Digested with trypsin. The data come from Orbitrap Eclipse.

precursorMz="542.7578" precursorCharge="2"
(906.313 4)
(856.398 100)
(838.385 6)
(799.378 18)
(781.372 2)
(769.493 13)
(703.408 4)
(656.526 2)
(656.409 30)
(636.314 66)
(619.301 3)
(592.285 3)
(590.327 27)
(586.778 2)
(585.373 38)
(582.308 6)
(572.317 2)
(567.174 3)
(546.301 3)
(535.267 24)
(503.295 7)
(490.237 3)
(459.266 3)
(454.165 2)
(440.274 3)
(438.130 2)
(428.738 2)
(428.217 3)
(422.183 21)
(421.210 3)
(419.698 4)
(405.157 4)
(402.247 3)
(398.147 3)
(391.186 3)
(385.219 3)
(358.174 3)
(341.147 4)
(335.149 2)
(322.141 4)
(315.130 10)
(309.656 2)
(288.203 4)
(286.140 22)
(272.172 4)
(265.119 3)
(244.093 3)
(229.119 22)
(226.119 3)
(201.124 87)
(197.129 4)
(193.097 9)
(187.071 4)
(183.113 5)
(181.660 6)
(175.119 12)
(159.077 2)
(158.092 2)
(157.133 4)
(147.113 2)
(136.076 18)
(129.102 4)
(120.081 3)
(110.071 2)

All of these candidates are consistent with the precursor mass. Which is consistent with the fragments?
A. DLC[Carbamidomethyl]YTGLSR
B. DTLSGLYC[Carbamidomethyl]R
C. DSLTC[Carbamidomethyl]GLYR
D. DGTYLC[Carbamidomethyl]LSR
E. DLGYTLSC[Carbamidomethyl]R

E.

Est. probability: 0.99
Fragment ions: 856.40 y7, 201.12 a2, 636.31 y5, 535.27 y4, 229.12 b2, 286.14 b3, 422.18 y3, 136.08 imm Y, 799.38 y6, 175.12 y1, 838.39 y7-18, 405.16 y3-17, 322.14 int(GYT), 419.70 y7-18^2, 391.19 y6-18^2, 265.12 int(YT), 309.66 y5-18^2, 158.09 y1-17, 335.15 y2, 781.37 y6-18
Further peaks fit a co-eluting peptide: ADQLAPVITR, 2+, precursor 542.31. Ions: 187.07 b2, 315.13 b3, 428.22 b4, 585.37 y5, 656.41 y6, 769.49 y7